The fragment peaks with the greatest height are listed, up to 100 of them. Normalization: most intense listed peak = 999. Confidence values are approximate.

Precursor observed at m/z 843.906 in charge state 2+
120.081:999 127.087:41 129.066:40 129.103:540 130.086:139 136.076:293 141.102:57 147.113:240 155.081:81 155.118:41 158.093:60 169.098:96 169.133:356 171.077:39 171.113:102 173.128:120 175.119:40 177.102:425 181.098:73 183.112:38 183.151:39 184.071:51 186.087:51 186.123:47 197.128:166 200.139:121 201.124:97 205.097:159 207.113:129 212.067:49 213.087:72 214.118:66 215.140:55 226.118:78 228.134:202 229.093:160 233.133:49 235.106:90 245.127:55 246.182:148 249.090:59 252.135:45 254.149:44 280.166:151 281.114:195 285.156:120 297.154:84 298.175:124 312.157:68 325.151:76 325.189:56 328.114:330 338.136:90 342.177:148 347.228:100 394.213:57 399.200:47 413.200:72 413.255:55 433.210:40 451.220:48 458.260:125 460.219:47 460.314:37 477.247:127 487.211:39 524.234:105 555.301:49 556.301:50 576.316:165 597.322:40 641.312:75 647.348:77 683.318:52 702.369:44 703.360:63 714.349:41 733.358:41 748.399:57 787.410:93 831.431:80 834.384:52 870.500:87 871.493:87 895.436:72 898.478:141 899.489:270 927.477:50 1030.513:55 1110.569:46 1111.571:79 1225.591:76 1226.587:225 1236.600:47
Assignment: YAKNVATM(+15.99)INNLGFD - moderate
Observed mass: 1685.797 Da
Peak annotations:
281.11  y2
338.14  y3
451.22  y4
235.11  b2
477.25  b4
576.32  b5
647.35  b6
748.40  b7
895.44  b8
1236.60  b11
433.21  y4-H2O
460.22  b4-NH3
207.11  a2
285.16  internal NVA
342.18  internal INN
399.20  internal NNLG
413.26  internal AKNV
120.08  imm. F
136.08  imm. Y

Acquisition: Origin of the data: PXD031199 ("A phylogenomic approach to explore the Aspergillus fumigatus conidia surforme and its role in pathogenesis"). The sample was digested using trypsin. The measurements were made on Q Exactive HF.